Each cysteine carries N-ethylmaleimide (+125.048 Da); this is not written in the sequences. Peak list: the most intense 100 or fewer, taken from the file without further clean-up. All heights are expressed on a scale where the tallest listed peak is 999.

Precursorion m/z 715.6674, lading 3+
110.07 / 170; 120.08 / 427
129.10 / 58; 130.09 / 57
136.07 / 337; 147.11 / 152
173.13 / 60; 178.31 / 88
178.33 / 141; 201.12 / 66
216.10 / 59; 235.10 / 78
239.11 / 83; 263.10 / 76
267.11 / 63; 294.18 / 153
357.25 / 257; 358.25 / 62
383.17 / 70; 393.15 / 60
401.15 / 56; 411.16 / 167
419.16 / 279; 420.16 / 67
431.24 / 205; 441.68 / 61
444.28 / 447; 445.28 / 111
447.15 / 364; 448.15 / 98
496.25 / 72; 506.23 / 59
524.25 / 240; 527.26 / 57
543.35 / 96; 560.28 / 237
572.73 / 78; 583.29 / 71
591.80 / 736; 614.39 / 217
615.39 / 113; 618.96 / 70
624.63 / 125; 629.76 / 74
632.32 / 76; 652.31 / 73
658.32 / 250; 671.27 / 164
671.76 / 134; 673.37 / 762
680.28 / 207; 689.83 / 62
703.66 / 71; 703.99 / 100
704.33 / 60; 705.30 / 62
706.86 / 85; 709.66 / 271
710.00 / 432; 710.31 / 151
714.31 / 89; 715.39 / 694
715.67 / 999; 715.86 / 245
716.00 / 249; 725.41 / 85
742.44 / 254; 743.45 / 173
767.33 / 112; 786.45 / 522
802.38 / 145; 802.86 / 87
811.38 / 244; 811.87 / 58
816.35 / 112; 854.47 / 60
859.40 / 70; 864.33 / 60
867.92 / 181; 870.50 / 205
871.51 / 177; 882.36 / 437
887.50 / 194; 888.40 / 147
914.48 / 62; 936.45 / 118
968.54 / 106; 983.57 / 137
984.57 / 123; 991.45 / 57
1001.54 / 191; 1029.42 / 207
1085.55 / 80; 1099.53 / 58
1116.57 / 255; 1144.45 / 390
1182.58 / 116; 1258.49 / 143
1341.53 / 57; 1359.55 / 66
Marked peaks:
y1	147.11
y2	294.18
y3	431.24
y4	560.28
y5	673.37
y6	786.45
y7	887.50
y8	1001.54
y9	1116.57
y10++	632.32
y11++	689.83
y14++	811.38
y15++	867.92
y16++	936.45
y16+++	624.63
y17+++	658.32
b4	411.16
b5	524.25
b8	767.33
b9	882.36
b9++	441.68
b10	1029.42
b11	1144.45
b11++	572.73
b12	1258.49
b12++	629.76
b13	1359.55
b13++	680.28
y1-H2O	129.10
y1-NH3	130.09
y9-NH3	1099.53
y14-H2O++	802.38
y14-NH3++	802.86
y15-NH3++	859.40
b4-H2O	393.15
b5-H2O	506.23
b13-H2O	1341.53
b13-H2O++	671.27
b13-NH3++	671.76
a4	383.17
precursor-H2O+++	709.66
precursor-NH3+++	710.00
precursor+++	715.67
int(NT)	216.10
int(TH)	239.11
int(DF)	263.10
int(EH)	267.11
int(LEHF)	527.26
imm H	110.07
imm F	120.08
precursor+++ 13C	716.00
Suggested sequence: GDTHLGGEDFDNTLLEHFK (0.99)
Mods: none
Monoisotopic mass: 2143.9811 Da
Share of listed intensity explained: 57%
Cleavages seen: 15 of 18
Precursor neutral mass: 2143.980 Da
Termini: one end was not made by the enzyme

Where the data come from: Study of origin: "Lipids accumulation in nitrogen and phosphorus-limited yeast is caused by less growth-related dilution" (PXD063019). The study's record names Yarrowia lipolytica and Rhodotorula toruloides. Sample conditions: strain: IFO0880; material: cells; method: label-free data-dependent acquisition, Orbitrap Fusion Lumos. The proteins were cleaved with trypsin. MS2 fragmentation method: HCD.